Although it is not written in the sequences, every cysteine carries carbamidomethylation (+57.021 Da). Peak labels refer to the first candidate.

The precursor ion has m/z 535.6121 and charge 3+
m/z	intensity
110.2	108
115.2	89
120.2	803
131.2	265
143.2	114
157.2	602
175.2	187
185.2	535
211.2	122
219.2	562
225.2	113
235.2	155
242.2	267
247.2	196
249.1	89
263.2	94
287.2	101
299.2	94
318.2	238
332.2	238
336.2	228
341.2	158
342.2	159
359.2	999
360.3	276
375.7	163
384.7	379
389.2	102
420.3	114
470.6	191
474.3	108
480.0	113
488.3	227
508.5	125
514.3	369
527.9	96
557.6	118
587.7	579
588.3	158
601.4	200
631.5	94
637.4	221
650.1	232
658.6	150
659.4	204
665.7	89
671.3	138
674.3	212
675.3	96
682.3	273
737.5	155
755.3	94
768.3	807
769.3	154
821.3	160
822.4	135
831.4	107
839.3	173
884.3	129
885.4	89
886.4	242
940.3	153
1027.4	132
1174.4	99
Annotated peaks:
175.2	y1 +R
671.3	y7
336.2	y7++
768.3	y8 +P
384.7	y8++
839.3	y9 +A
420.3	y9++
940.3	y10 +T
470.6	y10++
1027.4	y11 +S
514.3	y11++
587.7	y12++ +F
185.2	b2 +IA
332.2	b3 +F
157.2	a2
637.4	y13++ or a6
110.2	immonium H
120.2	immonium F
769.3	y8 isotope
ID: IAFVFSTAPHGSASGR
Posterior probability: 99%
Modifications: none
Molecular formula: C72H109N21O21
Mass error: +2.4 ppm
Matched intensity: 43%
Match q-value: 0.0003
Measured neutral mass: 1603.814 Da
Order not shown by the fragments: I1-A2, H10-G15

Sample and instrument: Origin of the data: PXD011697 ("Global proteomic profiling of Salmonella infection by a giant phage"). Organism: Salmonella phage SPN3US. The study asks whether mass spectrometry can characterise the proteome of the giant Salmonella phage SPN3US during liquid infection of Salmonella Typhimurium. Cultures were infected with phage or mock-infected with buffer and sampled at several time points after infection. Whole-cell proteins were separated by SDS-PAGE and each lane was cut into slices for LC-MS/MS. The protease here was trypsin. Instrument = Orbitrap Fusion Lumos. Low-resolution MS/MS; allow 0.5 m/z on fragment masses.